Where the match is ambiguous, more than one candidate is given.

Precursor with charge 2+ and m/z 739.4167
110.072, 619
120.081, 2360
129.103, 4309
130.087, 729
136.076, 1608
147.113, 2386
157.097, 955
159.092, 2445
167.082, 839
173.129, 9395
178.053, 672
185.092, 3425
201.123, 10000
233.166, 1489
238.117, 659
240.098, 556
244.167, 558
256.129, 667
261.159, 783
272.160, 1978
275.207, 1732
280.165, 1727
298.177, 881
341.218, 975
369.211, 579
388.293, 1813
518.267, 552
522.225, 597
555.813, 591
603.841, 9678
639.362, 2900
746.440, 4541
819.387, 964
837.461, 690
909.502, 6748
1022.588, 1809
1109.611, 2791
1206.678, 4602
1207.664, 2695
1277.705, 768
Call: SIAPSIYGSVDIKK [99%]
Mass error: +0.0 ppm
Intensity explained: 84%
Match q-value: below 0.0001
From protein: DNA replication licensing factor MCM5 (NEMVEDRAFT_v1g238608, A7RIT1)
Residues: 334-347
Precursor neutral mass: 1476.819 Da
Order not shown by the fragments: S1-I2, G8-D11
Peak assignments: y1-H2O 129.103 | y1-NH3 130.087 | immonium Y 136.076 | y1 147.113 | internal-PS-CO 157.097 | internal-PS-H2O 167.082 | a2 173.129 | internal-PS 185.092 | b2 201.123 | internal-APS-H2O 238.117 | a3 244.167 | internal-APS 256.129 | b3 272.160 | y2 275.207 | internal-PSI-H2O 280.165 | internal-PSI 298.177 | a4 341.218 | b4 369.211 | y3 388.293 | y11(2+) 603.841 | y12(2+) 639.362 | y7 746.440 | y8 909.502 | y9 1022.588 | y10 1109.611 | y11 1206.678 | y12 1277.705

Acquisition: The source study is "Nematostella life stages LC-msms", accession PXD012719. The analysed material came from Nematostella vectensis. Peptides were generated by digestion with trypsin. The instrument was Q Exactive, and the fragmentation method was HCD.